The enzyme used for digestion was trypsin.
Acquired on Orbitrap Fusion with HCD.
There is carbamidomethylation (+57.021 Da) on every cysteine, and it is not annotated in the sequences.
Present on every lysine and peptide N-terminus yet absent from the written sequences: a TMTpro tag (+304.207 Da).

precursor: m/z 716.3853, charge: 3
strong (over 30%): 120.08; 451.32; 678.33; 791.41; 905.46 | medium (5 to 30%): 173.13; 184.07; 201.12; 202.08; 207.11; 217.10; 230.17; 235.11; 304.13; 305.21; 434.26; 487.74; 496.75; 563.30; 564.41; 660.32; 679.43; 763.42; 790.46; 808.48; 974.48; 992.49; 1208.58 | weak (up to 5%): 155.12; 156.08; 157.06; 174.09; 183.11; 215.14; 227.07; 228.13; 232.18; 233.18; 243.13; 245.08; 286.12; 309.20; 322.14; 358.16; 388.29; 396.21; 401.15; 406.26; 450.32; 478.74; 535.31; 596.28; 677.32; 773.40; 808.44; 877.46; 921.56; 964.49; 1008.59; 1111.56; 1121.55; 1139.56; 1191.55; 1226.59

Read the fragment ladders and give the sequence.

At charge 3+, a precursor m/z of 716.3853 gives a neutral mass of 2146.134 Da.

y series, C-terminal end first, starting from the mass of water plus a proton (19.018):
y1 451.32: +432.30 = K(+304.21)
y2 564.41: +113.09 = L/I
y3 679.43: +115.02 = D
y4 808.48: +129.05 = E
y5 921.56: +113.08 = L/I
y6 1008.59: +87.03 = S
Step from the last y ion to MH+: 1138.55 = a gap, not read here

From the N-terminus, the b series, with one proton (1.007) as its origin:
b1 434.26: +433.25 = E with the terminal +304.21
b2 563.30: +129.04 = E
b3 678.33: +115.03 = D
b4 791.41: +113.08 = L/I
b5 905.46: +114.05 = N
b6 992.49: +87.03 = S
b7 1139.56: +147.07 = F
b8 1226.59: +87.03 = S

Answer: the peptide is EEDLNSFSIEDLK, with calculated mass 2146.129 Da. Telling L from I takes more than these masses.

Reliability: 99%
Explained peaks: 451.32 y1 | 564.41 y2 | 679.43 y3 | 808.48 y4 | 921.56 y5 | 1008.59 y6 | 434.26 b1 | 563.30 b2 | 678.33 b3 | 791.41 b4 | 905.46 b5 | 992.49 b6 | 1139.56 b7 | 1226.59 b8 | 790.46 y4-H2O | 660.32 b3-H2O | 773.40 b4-H2O | 974.48 b6-H2O | 1121.55 b7-H2O | 1208.58 b8-H2O | 406.26 a1 | 535.31 a2 | 763.42 a4 | 877.46 a5 | 964.49 a6 | 1111.56 a7 | 173.13 int SI-CO | 174.09 int NS-CO | 183.11 int SI-H2O | 184.07 int NS-H2O | 201.12 int SI | 202.08 int NS | 207.11 int SF-CO | 215.14 int IE-CO | 217.10 int SF-H2O | 227.07 int ED-H2O | 228.13 int LN | 235.11 int SF | 243.13 int IE | 245.08 int ED | 304.13 int SFS-H2O | 322.14 int SFS | 358.16 int EDL | 120.08 F immonium | 305.21 intact tag